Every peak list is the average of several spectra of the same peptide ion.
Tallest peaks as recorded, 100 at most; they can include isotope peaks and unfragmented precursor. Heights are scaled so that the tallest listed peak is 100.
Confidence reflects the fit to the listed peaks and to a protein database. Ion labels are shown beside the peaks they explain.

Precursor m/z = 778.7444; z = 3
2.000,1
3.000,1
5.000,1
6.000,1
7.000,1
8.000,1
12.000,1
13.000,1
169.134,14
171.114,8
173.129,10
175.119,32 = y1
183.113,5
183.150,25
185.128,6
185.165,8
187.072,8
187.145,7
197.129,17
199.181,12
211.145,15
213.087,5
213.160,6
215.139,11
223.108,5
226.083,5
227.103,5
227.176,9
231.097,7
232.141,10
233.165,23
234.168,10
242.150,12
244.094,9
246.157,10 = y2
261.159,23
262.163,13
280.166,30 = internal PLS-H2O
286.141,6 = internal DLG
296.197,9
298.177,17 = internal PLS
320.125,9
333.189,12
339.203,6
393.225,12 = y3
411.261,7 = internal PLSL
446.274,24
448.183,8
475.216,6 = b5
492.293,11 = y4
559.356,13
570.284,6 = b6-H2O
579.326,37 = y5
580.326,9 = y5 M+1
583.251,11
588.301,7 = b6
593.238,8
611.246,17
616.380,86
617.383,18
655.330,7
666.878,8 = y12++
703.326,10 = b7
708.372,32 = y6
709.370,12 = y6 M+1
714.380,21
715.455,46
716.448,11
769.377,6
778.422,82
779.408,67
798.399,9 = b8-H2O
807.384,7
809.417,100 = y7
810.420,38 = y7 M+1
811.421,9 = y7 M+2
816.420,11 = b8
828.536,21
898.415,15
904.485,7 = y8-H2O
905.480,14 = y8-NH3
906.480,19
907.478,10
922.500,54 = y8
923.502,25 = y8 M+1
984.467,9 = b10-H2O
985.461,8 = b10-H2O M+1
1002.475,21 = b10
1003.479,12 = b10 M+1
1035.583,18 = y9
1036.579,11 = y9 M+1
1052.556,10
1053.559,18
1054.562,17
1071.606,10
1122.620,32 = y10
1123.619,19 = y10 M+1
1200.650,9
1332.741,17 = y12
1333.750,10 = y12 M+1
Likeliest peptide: TSQSALDLGEPLSLITESVFAR
How sure: 0.99
Mods: none | Chemical formula: C102H168N26O36 | Protein match: 6-phosphogluconate dehydrogenase, decarboxylating (gnd, P00350) | Organism: Escherichia coli | Order not fixed by the main ion series: T1-A5, G9-E10, P11-L12

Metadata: Organism of origin: Escherichia coli. Ions fragmented via HCD.